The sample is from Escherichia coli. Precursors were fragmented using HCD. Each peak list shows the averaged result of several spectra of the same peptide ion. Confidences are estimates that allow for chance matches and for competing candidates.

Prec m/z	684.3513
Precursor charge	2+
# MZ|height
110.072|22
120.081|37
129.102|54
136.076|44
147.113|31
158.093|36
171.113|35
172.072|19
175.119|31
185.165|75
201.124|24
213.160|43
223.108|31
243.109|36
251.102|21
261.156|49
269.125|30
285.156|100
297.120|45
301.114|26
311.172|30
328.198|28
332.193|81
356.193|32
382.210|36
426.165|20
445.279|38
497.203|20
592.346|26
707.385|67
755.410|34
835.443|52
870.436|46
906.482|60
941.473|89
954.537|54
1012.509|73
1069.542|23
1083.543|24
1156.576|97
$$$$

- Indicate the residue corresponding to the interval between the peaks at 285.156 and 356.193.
  Difference 71.037, in line with alanine (A) (residue mass 71.037).

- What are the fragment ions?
  y1 +K: 147.113
y2 +N: 261.156
y3 +A: 332.193
y4 +I: 445.279
y5 +F: 592.346
y6 +Y: 755.410
y7 +D: 870.436
y8 +A: 941.473
y9 +A: 1012.509
y10 +A: 1083.543
b2 +LG: 171.113
b3 +N: 285.156
b4 +A: 356.193
y1-H2O: 129.102
a4: 328.198
int(GN): 172.072
int(GNA): 243.109
int(DYF): 426.165
int(ADYF): 497.203
F immonium: 120.081
Y immonium: 136.076

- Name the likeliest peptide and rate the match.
  - LGNAAADYFIANK | secure, 99%

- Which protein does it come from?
  ABC transporter periplasmic-binding protein YphF (yphF, P77269), residues 146 to 158.

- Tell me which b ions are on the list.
  b2, b3 and b4.